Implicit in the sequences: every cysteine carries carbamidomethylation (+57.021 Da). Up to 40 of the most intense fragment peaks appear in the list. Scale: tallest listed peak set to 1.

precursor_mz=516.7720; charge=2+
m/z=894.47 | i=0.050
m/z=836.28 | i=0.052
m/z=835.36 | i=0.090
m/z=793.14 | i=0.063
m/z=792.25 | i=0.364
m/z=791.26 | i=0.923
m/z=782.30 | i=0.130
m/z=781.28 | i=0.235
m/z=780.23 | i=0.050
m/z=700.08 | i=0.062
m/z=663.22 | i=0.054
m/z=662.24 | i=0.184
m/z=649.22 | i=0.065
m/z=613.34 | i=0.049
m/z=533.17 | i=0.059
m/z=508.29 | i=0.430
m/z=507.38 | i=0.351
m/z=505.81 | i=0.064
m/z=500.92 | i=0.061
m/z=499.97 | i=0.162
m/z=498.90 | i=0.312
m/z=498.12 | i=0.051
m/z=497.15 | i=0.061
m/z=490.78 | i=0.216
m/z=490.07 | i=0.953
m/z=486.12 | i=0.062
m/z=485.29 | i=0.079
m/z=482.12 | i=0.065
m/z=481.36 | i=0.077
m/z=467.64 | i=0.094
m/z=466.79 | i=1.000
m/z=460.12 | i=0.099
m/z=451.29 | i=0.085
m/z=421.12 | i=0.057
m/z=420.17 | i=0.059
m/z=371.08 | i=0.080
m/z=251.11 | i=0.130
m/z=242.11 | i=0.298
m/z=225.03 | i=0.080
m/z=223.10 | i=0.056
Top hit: LQEEICLK, probability 0.98
Molecular formula: C44H77N11O15S
Calculated monoisotopic mass: 1031.5321 Da
Intensity explained: 36%
Bonds covered: 5 of 7
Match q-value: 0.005
Precursor neutral mass: 1031.529 Da
Stretches of unproven order: C6-K8
Assignments: 420.17: y3+, 533.17: y4+, 662.24: y5+, 791.26: y6+, 460.12: y7++, 371.08: b3+, 613.34: b5+, 451.29: y7-H2O++, 225.03: b2-NH3+, 242.11: b2+ or y2-H2O+, 507.38: p-H2O++, 663.22: y5+ isotope, 792.25: y6+ isotope

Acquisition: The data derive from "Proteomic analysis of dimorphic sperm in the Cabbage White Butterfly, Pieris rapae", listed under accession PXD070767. The sample is from Pieris rapae rapae. For digestion, trypsin was used. For these measurements the instrument was Orbitrap Fusion Lumos and fragmentation was done by CID. Low-resolution MS/MS; allow 0.5 m/z on fragment masses.